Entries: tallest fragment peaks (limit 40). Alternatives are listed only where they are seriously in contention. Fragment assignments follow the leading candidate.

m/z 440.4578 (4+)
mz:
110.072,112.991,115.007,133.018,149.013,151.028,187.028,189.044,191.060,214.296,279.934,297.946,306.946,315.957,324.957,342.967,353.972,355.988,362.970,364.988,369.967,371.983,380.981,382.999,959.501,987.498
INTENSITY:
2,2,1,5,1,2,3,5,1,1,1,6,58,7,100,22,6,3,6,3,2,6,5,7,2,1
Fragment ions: 110.07 H immonium; 959.50 a6; 987.50 b6
Assignment: [TMT6plex]-DRVEEEHEDESR [low, 60%]
Neutral mass: 1757.802 Da

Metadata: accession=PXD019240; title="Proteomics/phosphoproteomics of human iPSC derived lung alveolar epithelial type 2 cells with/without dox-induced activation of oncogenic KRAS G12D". Sampled organism(s): Homo sapiens. Proteins were subjected to digestion with trypsin. MS used: Q Exactive HF-X. Processing: isotope clusters collapsed and converted to charge 1; other peaks left as measured.